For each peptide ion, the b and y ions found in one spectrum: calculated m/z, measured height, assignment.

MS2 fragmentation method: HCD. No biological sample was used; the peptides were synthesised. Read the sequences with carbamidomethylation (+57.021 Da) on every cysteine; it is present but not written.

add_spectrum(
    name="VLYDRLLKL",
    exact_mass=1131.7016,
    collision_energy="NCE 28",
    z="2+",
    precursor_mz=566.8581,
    mz_values=[132.1019, 213.1598, 260.1969, 373.2809, 376.2231, 380.7213, 460.7818, 491.2500, 501.3108, 517.3239, 642.4661, 647.3511, 757.4930, 760.4352, 873.5193, 920.5564, 1001.6143, 1033.6405],
    intensity_values=[40, 360, 260, 20, 10, 20, 170, 20, 80, 240, 80, 40, 130, 110, 699, 999, 80, 180],
    annotation=["y1", "b2", "y2", "y3", "b3", "b6^2+", "y7^2+", "b4", "b8^2+", "y8^2+", "y5", "b5", "y6", "b6", "b7", "y7", "b8", "y8"]
)

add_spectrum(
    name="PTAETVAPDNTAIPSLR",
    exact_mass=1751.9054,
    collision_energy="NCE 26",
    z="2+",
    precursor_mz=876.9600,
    mz_values=[175.1190, 199.1077, 270.1448, 375.2350, 399.1874, 472.2878, 500.2351, 542.2933, 577.8118, 585.3719, 599.3035, 656.4090, 670.3406, 757.4567, 871.4996, 882.4203, 986.5266, 1083.5793, 1097.5110, 1154.6165, 1168.5481, 1253.6848, 1281.6321, 1354.7325, 1483.7751, 1554.8123],
    intensity_values=[20, 40, 60, 10, 240, 549, 150, 10, 20, 40, 240, 20, 360, 20, 60, 20, 30, 999, 10, 599, 20, 160, 150, 110, 30, 20],
    annotation=["y1", "b2", "b3", "y3", "b4", "y4", "b5", "y10^2+", "y11^2+", "y5", "b6", "y6", "b7", "y7", "y8", "b9", "y9", "y10", "b11", "y11", "b12", "y12", "b13", "y13", "y14", "y15"]
)

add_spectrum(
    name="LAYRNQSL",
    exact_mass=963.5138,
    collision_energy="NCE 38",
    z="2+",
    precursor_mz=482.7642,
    mz_values=[132.1019, 185.1284, 219.1339, 504.2929, 617.3365, 618.3358, 746.3944, 780.3999, 833.4265, 851.4370],
    intensity_values=[300, 280, 170, 90, 140, 210, 180, 999, 120, 919],
    annotation=["y1", "b2", "y2", "b4", "y5", "b5", "b6", "y6", "b7", "y7"]
)

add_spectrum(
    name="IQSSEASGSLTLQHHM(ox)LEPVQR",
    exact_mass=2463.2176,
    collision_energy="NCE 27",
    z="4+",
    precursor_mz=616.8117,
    mz_values=[175.1190, 242.1499, 329.1819, 499.2987, 502.2611, 545.2566, 568.9665, 581.7929, 587.9737, 616.9844, 640.6634, 645.8222, 683.6776, 702.3643, 712.6882, 720.3599, 741.4254, 741.6989, 752.8881, 784.3851, 809.4301, 852.9462, 881.4568, 924.9729, 960.4915, 1025.5197],
    intensity_values=[91, 545, 45, 182, 91, 45, 45, 91, 91, 409, 182, 136, 91, 272, 45, 136, 45, 999, 545, 91, 227, 182, 454, 500, 318, 91],
    annotation=["y1", "b2", "b3", "y4", "y12^3+", "b5", "y14^3+", "y9^2+", "y15^3+", "y16^3+", "y17^3+", "y10^2+", "y18^3+", "y11^2+", "y19^3+", "b14^2+", "y6", "y20^3+", "y12^2+", "y21^3+", "y13^2+", "y14^2+", "y15^2+", "y16^2+", "y17^2+", "y8"]
)

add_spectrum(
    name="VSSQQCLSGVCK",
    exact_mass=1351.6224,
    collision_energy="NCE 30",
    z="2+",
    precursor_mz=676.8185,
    mz_values=[147.1128, 187.1077, 307.1435, 402.1983, 406.2119, 412.1937, 463.2333, 476.2230, 530.2569, 540.2523, 550.2654, 583.7682, 627.2843, 663.3494, 690.2875, 803.3716, 823.3801, 947.4251, 951.4387, 1046.4935, 1079.4972, 1166.5293, 1206.5242, 1253.5613],
    intensity_values=[170, 360, 769, 60, 100, 20, 490, 90, 120, 110, 899, 230, 110, 440, 30, 70, 999, 50, 819, 40, 160, 400, 20, 220],
    annotation=["y1", "b2", "y2", "b4", "y3", "y7^2+", "y4", "y8^2+", "b5", "y9^2+", "y5", "y10^2+", "y11^2+", "y6", "b6", "b7", "y7", "b9", "y8", "b10", "y9", "y10", "b11", "y11"]
)

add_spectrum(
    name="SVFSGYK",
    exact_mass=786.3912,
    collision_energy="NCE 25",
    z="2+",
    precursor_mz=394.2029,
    mz_values=[147.1128, 187.1077, 301.1526, 310.1761, 367.1976, 454.2296, 601.2980, 700.3665],
    intensity_values=[30, 200, 30, 30, 60, 140, 999, 20],
    annotation=["y1", "b2", "y5^2+", "y2", "y3", "y4", "y5", "y6"]
)

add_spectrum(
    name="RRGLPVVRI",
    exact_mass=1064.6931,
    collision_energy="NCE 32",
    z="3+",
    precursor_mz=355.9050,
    mz_values=[132.1019, 157.1084, 185.6191, 242.1611, 288.2030, 290.6875, 292.2000, 313.2095, 340.2217, 387.2714, 389.7560, 483.3150, 486.3398, 580.3678, 583.3926, 679.4362, 696.4767, 753.4981, 778.5046],
    intensity_values=[87, 212, 425, 362, 87, 312, 362, 37, 999, 762, 337, 25, 824, 37, 974, 150, 50, 87, 25],
    annotation=["y1", "b2^2+", "b3^2+", "b4^2+", "y2", "b5^2+", "y5^2+", "b2", "b6^2+", "y3", "b7^2+", "b4", "y4", "b5", "y5", "b6", "y6", "y7", "b7"]
)

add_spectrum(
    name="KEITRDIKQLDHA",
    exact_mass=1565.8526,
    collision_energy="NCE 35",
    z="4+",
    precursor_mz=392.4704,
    mz_values=[227.1139, 228.1161, 328.8661, 342.1408, 356.1928, 372.2060, 412.7349, 428.7480, 455.2249, 493.2756, 583.2834, 598.8228, 711.3784, 743.4046, 856.4887],
    intensity_values=[999, 122, 49, 780, 244, 463, 171, 171, 682, 122, 341, 268, 146, 98, 439],
    annotation=["y2", "y4^2+", "b8^3+", "y3", "y6^2+", "b6^2+", "y7^2+", "b7^2+", "y4", "b12^3+", "y5", "y10^2+", "y6", "b6", "b7"]
)

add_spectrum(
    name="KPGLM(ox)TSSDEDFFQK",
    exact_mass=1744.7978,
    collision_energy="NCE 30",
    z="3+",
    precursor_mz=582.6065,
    mz_values=[147.1128, 226.1550, 272.1516, 275.1714, 285.1577, 322.6754, 366.1915, 396.2605, 422.2398, 467.2209, 543.2960, 569.3082, 589.2557, 644.3436, 684.3351, 731.3756, 813.3777, 818.4077, 928.4047, 933.4346, 1015.4367, 1062.4772, 1102.4688, 1177.5042, 1203.5165],
    intensity_values=[370, 250, 220, 350, 40, 130, 50, 390, 569, 30, 390, 599, 30, 430, 999, 310, 639, 180, 589, 350, 919, 40, 130, 130, 30],
    annotation=["y1", "b2", "b5^2+", "y2", "y4^2+", "b6^2+", "b7^2+", "b4", "y3", "b9^2+", "b5", "y4", "b11^2+", "b6", "y5", "b7", "y6", "b8", "y7", "b9", "y8", "b10", "y9", "b11", "y10"]
)

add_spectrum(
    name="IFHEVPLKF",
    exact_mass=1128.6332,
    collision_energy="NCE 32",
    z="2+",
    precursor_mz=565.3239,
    mz_values=[166.0863, 261.1598, 294.1812, 362.1949, 398.2187, 435.2476, 504.3181, 508.7818, 527.2612, 603.3865, 626.3297, 723.3824, 732.4291, 836.4665, 869.4880, 1016.5564],
    intensity_values=[350, 50, 500, 50, 470, 609, 410, 220, 619, 150, 999, 350, 140, 300, 290, 40],
    annotation=["y1", "b2", "y2", "b6^2+", "b3", "y7^2+", "y4", "y8^2+", "b4", "y5", "b5", "b6", "y6", "b7", "y7", "y8"]
)

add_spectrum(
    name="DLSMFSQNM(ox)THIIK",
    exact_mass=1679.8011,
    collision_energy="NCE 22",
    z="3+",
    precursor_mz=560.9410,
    mz_values=[147.1128, 229.1183, 260.1969, 316.1503, 500.7658, 544.2819, 617.8161, 683.3363, 726.8524, 872.4658, 1087.5564],
    intensity_values=[20, 150, 10, 50, 10, 90, 260, 170, 999, 10, 10],
    annotation=["y1", "b2", "y2", "b3", "y8^2+", "y9^2+", "y10^2+", "y11^2+", "y12^2+", "y7", "y9"]
)

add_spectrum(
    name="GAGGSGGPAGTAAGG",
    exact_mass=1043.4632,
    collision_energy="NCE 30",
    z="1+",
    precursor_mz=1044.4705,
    mz_values=[541.2365, 601.2940, 612.2736, 658.3155, 669.2951, 715.3369, 770.3428, 841.3799, 912.4170, 916.4119, 969.4385],
    intensity_values=[204, 999, 659, 579, 284, 216, 250, 511, 522, 227, 204],
    annotation=["b8", "y8", "b9", "y9", "b10", "y10", "b11", "b12", "b13", "y13", "b14"]
)